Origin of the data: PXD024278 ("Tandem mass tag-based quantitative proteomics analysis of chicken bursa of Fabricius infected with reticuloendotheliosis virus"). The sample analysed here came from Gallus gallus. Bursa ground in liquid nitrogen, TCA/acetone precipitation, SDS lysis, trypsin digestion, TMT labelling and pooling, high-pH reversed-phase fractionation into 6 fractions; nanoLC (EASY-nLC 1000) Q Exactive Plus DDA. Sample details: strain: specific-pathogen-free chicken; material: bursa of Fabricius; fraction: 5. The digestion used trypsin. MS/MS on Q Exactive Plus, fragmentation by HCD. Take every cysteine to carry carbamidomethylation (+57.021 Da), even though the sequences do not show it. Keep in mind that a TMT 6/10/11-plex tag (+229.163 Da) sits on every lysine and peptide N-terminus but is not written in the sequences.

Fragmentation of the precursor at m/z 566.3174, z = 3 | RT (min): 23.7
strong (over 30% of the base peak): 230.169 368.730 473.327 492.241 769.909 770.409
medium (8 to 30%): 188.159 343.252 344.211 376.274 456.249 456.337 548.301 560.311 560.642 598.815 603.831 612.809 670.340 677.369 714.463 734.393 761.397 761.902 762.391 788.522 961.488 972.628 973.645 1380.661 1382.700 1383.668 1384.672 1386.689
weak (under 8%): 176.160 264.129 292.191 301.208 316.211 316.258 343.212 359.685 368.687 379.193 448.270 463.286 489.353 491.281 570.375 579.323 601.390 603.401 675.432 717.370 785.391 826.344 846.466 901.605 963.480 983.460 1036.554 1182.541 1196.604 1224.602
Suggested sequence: NFGIGQDIQPK with a sodium ion in place of a proton (+21.982 Da) (unlocalised)
Probability: 90%
Protein match: Large ribosomal subunit protein eL8 (RPL7A, P32429); Residues: 38-48; Taxon: Gallus gallus
Matched peaks: 230.169 is tag ion | 316.211 is a1 | 344.211 is b1 | 376.274 is y1 | 463.286 is a2 | 473.327 is y2 | 491.281 is b2 | 548.301 is b3 | 560.311 is prec-18^3+ | 560.642 is prec-17^3+ | 601.390 is y3 | 603.831 is y9^2+ | 677.369 is y10^2+ | 714.463 is y4 | 846.466 is b6 | 983.460 is b7 | 1036.554 is y7 | 1224.602 is b9